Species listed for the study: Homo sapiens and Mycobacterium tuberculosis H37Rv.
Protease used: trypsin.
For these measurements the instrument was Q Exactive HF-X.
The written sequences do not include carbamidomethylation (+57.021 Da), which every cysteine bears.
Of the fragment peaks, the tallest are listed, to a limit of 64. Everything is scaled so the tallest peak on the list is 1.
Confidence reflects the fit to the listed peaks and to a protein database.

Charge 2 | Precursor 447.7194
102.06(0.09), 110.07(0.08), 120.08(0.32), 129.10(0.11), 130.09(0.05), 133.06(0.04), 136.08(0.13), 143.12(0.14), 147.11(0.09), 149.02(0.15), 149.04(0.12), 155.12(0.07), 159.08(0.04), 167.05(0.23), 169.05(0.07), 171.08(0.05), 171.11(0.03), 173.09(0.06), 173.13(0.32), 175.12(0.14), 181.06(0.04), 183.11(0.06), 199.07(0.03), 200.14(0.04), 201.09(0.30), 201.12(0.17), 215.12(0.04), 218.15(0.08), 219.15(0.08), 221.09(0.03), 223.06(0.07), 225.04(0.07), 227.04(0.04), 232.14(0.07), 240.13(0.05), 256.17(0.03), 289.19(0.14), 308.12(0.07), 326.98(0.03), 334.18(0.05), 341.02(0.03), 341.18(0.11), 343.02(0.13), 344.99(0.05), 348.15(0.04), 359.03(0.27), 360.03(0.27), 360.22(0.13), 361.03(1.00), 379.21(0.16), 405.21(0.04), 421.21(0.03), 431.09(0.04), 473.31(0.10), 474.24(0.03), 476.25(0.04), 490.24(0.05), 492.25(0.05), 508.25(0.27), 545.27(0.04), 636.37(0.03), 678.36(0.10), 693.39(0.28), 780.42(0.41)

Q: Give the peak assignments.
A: 102.06 (a1) | 120.08 (Imm-F) | 175.12 (y1) | 199.07 (b2-18) | 215.12 (y2-17) | 232.14 (y2) | 379.21 (y3) | 490.24 (y4-18) | 508.25 (y4) | 678.36 (y6)

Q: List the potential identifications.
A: ESGIEFGR
Confidence: 99%
Probable co-eluting peptide: LSGYLAAAK/2 at m/z 447.26, with 147.11 (y1) | 201.12 (b2) | 218.15 (y2) | 289.19 (y3) | 360.22 (y4) | 421.21 (b4) | 473.31 (y5) | 636.37 (y6) | 693.39 (y7) | 780.42 (y8)